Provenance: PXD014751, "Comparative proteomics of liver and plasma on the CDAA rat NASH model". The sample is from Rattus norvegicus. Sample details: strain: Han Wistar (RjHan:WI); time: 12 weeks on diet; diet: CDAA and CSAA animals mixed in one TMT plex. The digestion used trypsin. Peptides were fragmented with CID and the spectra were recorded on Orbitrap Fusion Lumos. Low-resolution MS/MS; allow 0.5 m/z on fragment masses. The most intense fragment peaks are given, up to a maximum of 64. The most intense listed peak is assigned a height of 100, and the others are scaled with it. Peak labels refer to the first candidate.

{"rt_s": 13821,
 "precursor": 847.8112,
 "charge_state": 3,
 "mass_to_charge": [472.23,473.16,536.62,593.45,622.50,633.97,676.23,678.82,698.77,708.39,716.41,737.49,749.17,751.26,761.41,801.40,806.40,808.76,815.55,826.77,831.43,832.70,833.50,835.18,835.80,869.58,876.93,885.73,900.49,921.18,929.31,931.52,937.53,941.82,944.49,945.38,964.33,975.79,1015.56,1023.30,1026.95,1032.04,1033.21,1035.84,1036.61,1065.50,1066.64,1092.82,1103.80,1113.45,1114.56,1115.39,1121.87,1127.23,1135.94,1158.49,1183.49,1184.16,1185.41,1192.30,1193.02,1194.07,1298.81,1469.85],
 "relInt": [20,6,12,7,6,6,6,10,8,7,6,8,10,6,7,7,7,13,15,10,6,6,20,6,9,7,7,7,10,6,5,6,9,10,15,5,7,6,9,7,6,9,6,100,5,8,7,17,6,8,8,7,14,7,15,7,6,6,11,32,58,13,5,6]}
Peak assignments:
472.23  y4
473.16  y4 isotope
593.45  b9^2
622.50  y9^2
678.82  y10^2
716.41  b5
944.49  y6
945.38  y6 isotope
1015.56  y7
1035.84  b15^2
1092.82  y18^2
1135.94  b17^2
1184.16  b18^2
1298.81  b10
1469.85  y11
Candidate: [TMT6plex]-QGAETVQELLEVAK[TMT6plex]DSIPR
Chance of being right: 99%
Alternatives: n/a
PTMs: a TMT 6/10/11-plex tag on the N-terminus and a TMT 6/10/11-plex tag on K14; Formula: C105[13C]8H191N27[15N]2O36; Monoisotopic mass: 2540.4216 Da; Share of listed intensity explained: 33%; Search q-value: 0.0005; Precursor neutral mass: 2540.412 Da